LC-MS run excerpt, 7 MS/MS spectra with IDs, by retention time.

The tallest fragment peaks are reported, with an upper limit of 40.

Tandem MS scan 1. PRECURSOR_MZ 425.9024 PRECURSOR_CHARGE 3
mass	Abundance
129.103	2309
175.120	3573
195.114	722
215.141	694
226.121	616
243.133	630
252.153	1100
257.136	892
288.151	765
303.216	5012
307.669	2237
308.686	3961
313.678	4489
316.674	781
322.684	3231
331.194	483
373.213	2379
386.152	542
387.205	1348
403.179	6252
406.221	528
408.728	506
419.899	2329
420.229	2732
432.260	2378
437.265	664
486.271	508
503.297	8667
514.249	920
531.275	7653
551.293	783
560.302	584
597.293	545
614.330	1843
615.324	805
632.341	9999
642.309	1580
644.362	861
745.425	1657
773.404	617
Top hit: RMDKLEAEKR
Certainty: 99%
Explained peaks:
y1+ 175.120
y4++ 252.153
b4-H2O++ 257.136
b2+ 288.151
y2+ 303.216
y5-H2O++ 307.669
b5-H2O++ 313.678
y5++ 316.674
b5++ 322.684
y6++ 373.213
b3-NH3+ 386.152
b6++ 387.205
b3+ 403.179
p-H2O+++ 419.899
p-NH3+++ 420.229
y3+ 432.260
y7++ 437.265
y4-NH3+ 486.271
y4+ 503.297
b4-NH3+ 514.249
b4+ 531.275
b9++ 551.293
y9++ 560.302
y5-H2O+ 614.330
y5+ 632.341
b5+ 644.362
y6+ 745.425
b6+ 773.404

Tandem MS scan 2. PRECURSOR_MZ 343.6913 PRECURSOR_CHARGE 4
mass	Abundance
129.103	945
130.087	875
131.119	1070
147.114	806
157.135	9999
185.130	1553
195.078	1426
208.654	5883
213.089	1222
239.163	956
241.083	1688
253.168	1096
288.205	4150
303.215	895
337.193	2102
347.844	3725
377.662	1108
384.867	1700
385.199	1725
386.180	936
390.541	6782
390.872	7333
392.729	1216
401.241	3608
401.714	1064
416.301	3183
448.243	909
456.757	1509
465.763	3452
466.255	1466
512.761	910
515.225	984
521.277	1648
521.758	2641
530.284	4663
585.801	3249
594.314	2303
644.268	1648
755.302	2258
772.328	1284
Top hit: ALQEENRDLRK
Certainty: 99%
Explained peaks:
y1-H2O+ 129.103
y1-NH3+ 130.087
y1+ 147.114
a2+ 157.135
b2+ 185.130
y3++ 208.654
y2+ 303.215
internal NRD 386.180
y6-NH3++ 392.729
y6++ 401.241
y3+ 416.301
y7-H2O++ 456.757
y7++ 465.763
internal ENRD 515.225
y8-H2O++ 521.277
y8++ 530.284
y9-NH3++ 585.801
y9++ 594.314

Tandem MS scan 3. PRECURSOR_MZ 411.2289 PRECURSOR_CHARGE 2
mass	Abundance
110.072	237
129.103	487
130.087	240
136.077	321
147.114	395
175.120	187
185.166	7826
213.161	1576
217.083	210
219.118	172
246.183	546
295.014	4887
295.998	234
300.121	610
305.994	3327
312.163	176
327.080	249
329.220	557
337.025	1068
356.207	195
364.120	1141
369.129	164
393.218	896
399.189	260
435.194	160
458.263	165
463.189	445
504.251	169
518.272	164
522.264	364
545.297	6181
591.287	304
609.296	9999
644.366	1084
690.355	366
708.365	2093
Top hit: LVSEM(+15.99)VK
Certainty: 99%
Explained peaks:
y1-H2O+ 129.103
y1-NH3+ 130.087
y1+ 147.114
a2+ 185.166
b2+ 213.161
internal SE 217.083
y2+ 246.183
y3-CH4SO+ 329.220
internal SEM(+15.99) 364.120
y3+ 393.218
y4-CH4SO+ 458.263
internal VSEM(+15.99) 463.189
y4-H2O+ 504.251
y4+ 522.264
y5-CH4SO+ 545.297
y5-H2O+ 591.287
y5+ 609.296
y6-CH4SO+ 644.366
y6-H2O+ 690.355
y6+ 708.365

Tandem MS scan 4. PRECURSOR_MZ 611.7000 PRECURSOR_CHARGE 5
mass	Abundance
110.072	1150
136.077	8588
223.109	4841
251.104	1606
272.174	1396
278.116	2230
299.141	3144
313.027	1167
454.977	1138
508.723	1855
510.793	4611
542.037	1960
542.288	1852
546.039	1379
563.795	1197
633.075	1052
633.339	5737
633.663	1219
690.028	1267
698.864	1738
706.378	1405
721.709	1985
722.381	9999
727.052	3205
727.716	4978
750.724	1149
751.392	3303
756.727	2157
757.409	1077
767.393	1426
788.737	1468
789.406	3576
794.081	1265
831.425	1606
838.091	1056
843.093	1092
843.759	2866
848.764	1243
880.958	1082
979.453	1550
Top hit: AGM(+15.99)SYYNSPGLHVQHMGTSHGITRPSPR
Certainty: 90%
Explained peaks:
imm(H) 110.072
imm(Y) 136.077
internal SY-CO 223.109
internal SY 251.104
y2+ 272.174
internal YN 278.116
y9++ 510.793
y12++ 633.339
y19+++ 690.028
y13++ 698.864
y20+++ 722.381
y21+++ 751.392
y14++ 767.393
y22+++ 789.406
y15++ 831.425
y23+++ 843.759
y16++ 880.958

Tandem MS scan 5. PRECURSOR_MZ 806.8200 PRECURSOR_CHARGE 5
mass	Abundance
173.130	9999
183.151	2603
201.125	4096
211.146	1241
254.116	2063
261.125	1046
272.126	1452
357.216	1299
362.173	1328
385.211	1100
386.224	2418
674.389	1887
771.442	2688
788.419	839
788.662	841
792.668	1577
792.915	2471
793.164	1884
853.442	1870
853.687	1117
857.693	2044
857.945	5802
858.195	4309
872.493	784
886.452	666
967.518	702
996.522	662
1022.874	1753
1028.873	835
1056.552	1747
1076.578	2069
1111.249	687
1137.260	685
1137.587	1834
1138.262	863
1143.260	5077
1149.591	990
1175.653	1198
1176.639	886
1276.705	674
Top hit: TVSSPIPYTPSPSSSRPISPGLSYASHTVGFTPPTSLTR
Certainty: 90%
Explained peaks:
a2+ 173.130
b2+ 201.125
internal SSP-H2O 254.116
internal SSP 272.126
internal PYT 362.173
internal SSPI 385.211
y7++ 386.224
y6+ 674.389
y7+ 771.442
y8+ 872.493
y28+++ 967.518
y19++ 996.522
y30+++ 1028.873
y10+ 1076.578
y11+ 1175.653
y12+ 1276.705

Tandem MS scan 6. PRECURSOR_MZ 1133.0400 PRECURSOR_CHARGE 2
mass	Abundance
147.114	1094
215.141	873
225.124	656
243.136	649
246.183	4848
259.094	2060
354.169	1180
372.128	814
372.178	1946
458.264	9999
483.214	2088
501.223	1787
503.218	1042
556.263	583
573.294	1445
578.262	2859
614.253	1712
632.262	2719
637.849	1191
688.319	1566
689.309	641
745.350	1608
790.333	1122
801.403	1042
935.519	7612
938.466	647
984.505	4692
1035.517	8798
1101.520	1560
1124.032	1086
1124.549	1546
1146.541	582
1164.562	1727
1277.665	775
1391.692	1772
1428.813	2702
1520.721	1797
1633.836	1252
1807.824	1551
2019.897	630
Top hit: ELEEMIENLEPHIDDPDVK
Certainty: 99%
Explained peaks:
y1+ 147.114
a2+ 215.141
b2-H2O+ 225.124
b2+ 243.136
y2+ 246.183
internal EE 259.094
b3-H2O+ 354.169
b3+ 372.178
y4+ 458.264
b4-H2O+ 483.214
b4+ 501.223
internal LEEM 503.218
y5-NH3+ 556.263
y5+ 573.294
internal PHIDD 578.262
b5-H2O+ 614.253
b5+ 632.262
y6+ 688.319
b6+ 745.350
y7+ 801.403
y8+ 938.466
y9+ 1035.517
b9+ 1101.520
p-H2O++ 1124.032
y10-H2O+ 1146.541
y10+ 1164.562
y12+ 1391.692
y13+ 1520.721
b15+ 1807.824
b17+ 2019.897

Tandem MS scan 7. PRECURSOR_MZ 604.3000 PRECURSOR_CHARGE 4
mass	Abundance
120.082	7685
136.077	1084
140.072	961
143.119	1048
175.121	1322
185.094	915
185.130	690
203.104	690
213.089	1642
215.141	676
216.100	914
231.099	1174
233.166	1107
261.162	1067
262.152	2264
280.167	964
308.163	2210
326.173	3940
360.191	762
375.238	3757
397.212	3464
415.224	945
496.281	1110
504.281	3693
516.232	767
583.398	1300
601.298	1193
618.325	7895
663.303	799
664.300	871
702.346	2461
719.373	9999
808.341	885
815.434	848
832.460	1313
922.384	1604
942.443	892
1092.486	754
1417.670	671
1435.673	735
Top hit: ETLAVNYEKEEEFLTNELSR
Certainty: 90%
Explained peaks:
imm(F) 120.082
imm(Y) 136.077
y1+ 175.121
internal LA 185.130
a2+ 203.104
b2-H2O+ 213.089
internal TL 215.141
internal TN 216.100
b2+ 231.099
internal FL-CO 233.166
internal FL 261.162
y2+ 262.152
b3-H2O+ 326.173
y6++ 360.191
y3+ 375.238
b4-H2O+ 397.212
b4+ 415.224
b5-H2O+ 496.281
y4+ 504.281
internal EKEE 516.232
y5-NH3+ 601.298
y5+ 618.325
y6-NH3+ 702.346
y6+ 719.373
y7-NH3+ 815.434
y7+ 832.460
y15-NH3++ 942.443
b12-H2O+ 1417.670
b12+ 1435.673

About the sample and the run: The sample comes from Homo sapiens. Peptides were generated by digestion with trypsin. Fragment ions were generated by HCD.